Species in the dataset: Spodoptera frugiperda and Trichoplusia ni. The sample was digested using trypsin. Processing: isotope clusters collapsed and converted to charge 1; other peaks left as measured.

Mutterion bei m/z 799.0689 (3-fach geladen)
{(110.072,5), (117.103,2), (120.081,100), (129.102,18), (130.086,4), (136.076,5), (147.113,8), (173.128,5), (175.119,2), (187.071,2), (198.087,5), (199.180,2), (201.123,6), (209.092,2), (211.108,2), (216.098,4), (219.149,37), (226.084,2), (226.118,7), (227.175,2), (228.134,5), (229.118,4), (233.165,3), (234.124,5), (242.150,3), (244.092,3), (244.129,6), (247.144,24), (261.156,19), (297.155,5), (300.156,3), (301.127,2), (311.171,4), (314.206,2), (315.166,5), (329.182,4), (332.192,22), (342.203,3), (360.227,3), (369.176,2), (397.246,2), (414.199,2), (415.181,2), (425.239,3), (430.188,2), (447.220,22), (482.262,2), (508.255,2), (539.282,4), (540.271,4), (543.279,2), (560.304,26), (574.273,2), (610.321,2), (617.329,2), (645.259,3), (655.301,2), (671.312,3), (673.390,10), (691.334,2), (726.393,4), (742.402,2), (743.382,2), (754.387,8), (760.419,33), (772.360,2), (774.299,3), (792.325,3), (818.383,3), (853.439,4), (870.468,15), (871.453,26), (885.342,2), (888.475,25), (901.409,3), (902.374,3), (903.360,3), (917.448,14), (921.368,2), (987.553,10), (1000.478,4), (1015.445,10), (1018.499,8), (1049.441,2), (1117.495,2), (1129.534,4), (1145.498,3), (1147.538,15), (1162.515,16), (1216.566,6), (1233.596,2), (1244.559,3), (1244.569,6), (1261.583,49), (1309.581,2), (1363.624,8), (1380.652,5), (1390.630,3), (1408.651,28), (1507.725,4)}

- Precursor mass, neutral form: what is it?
  2394.185 Da, found by subtracting 1.00728 from the m/z and multiplying the difference by 3.

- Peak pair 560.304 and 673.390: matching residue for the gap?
  For a gap of 113.086, the match is leucine or isoleucine (L/I), with residue mass 113.084.

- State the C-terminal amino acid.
  Residue: lysine (K).

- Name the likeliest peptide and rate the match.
  #1 VFLQEHYTENFVQSILDANK 0.99

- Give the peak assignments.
  147.113 (y1), 261.156 (y2), 332.192 (y3), 447.220 (y4), 560.304 (y5), 673.390 (y6), 760.419 (y7), 888.475 (y8), 987.553 (y9), 247.144 (b2), 360.227 (b3), 617.329 (b5), 754.387 (b6), 917.448 (b7), 1018.499 (b8), 1147.538 (b9), 574.273 (b9++), 1261.583 (b10), 1408.651 (b11), 1507.725 (b12), 129.102 (y1-H2O), 130.086 (y1-NH3), 244.129 (y2-NH3), 315.166 (y3-NH3), 543.279 (y5-NH3), 742.402 (y7-H2O), 870.468 (y8-H2O), 871.453 (y8-NH3), 1129.534 (b9-H2O), 1244.559 (b10-NH3), 1390.630 (b11-H2O), 219.149 (a2), 726.393 (a6), 1233.596 (a10), 1380.652 (a11), 173.128 (int(SI-CO)), 187.071 (int(DA)), 198.087 (int(QS-H2O)), 199.180 (int(IL-CO)), 201.123 (int(SI)), 216.098 (int(QS)), 226.084 (int(EN-H2O)), 227.175 (int(IL)), 228.134 (int(VQ)), 229.118 (int(LD)), 242.150 (int(LQ)), 244.092 (int(EN)), 300.156 (int(LDA)), 301.127 (int(HY)), 311.171 (int(QSI-H2O)), 314.206 (int(SIL)), 329.182 (int(QSI)), 342.203 (int(ILD)), 414.199 (int(LDAN)), 110.072 (imm(H)), 120.081 (imm(F)), 136.076 (imm(Y))

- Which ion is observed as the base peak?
  m/z 120.081 corresponds to imm(F), i.e. the immonium ion of phenylalanine.